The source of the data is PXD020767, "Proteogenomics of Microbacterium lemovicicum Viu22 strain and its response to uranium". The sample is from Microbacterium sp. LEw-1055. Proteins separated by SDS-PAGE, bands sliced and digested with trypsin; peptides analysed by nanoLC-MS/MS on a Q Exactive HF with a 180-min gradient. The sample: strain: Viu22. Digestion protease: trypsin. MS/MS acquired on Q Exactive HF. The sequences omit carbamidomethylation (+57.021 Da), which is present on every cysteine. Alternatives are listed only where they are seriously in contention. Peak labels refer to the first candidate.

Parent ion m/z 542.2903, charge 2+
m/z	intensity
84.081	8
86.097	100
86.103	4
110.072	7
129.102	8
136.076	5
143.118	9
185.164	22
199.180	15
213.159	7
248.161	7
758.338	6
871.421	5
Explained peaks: 758.338: y6 | 871.421: y7 +I | 213.159: b2 +IV | 185.164: a2 | 86.097: imm L/I | 110.072: imm H
ID: IVINNHMSR, 0.90
Mods: none
Share of listed intensity explained: 72%
Backbone bonds with an ion: 2 of 8
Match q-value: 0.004
Protein: Multifunctional oxoglutarate decarboxylase/oxoglutarate dehydrogenase thiamine pyrophosphate-binding subunit/dihydrolipoyllysine-residue succinyltransferase subunit (kgd, A0A2T7WZG9)
Protein positions: 163-171
Residues the ladder does not order: I1-V2, N4-R9